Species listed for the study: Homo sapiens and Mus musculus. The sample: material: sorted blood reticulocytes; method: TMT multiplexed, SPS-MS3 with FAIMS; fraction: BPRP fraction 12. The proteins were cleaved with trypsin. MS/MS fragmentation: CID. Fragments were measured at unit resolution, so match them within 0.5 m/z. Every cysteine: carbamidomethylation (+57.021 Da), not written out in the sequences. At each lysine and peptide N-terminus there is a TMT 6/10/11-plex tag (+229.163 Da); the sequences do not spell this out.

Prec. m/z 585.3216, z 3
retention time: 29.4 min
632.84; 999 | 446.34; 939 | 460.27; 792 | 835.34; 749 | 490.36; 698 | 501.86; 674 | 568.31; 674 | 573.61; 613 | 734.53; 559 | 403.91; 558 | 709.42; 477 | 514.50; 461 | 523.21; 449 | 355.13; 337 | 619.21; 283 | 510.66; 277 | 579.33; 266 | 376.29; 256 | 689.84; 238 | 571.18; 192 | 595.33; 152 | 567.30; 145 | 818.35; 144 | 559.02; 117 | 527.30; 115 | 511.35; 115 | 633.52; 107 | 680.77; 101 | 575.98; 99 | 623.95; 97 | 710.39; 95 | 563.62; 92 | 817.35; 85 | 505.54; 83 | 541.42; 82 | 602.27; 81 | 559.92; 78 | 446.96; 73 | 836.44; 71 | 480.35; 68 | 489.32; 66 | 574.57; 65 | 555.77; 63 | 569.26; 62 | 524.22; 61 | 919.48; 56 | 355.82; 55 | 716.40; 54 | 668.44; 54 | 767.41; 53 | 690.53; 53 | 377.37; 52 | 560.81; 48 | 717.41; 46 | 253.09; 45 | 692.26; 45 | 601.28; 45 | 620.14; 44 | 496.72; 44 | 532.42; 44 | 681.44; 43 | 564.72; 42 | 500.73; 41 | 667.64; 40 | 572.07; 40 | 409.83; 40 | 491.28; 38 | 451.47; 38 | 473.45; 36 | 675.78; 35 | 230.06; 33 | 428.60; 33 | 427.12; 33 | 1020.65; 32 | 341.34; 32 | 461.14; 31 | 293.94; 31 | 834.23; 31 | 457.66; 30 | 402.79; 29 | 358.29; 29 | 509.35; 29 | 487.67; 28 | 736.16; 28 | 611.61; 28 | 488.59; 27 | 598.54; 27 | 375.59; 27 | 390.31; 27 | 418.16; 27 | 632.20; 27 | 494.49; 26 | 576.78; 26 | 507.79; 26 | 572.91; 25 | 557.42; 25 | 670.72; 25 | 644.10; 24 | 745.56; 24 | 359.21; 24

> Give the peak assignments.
[(355.13, "b4++"), (358.29, "y1-H2O"), (376.29, "y1"), (377.37, "y1 isotope"), (403.91, "b5++"), (460.27, "b6++"), (480.35, "b2"), (490.36, "y2"), (491.28, "y2 isotope"), (501.86, "b7-H2O++"), (510.66, "b7++"), (523.21, "y7++"), (567.30, "a3"), (568.31, "b8++"), (579.33, "parent-H2O+++"), (595.33, "b3"), (602.27, "y3-NH3"), (623.95, "b9-H2O++"), (632.84, "b9++"), (680.77, "b10-H2O++"), (689.84, "b10++"), (709.42, "b4"), (710.39, "b4 isotope"), (716.40, "y4-H2O"), (734.53, "y4"), (835.34, "y5"), (836.44, "y5 isotope"), (919.48, "b6"), (1020.65, "b7")]

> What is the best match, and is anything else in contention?
LHDNPLTDENK
Conf.: firm, 99%

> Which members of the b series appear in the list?
b2, b3, b4, b5, b6, b7, b8, b9 and b10.

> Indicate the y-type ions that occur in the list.
y1, y2, y4, y5 and y7.

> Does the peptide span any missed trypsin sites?
No site was missed.

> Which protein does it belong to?
N-alpha-acetyltransferase 15, NatA auxiliary subunit (NAA15, Q9BXJ9, Homo sapiens), residues 568 to 578; the same sequence is also encoded elsewhere (other genes: 1).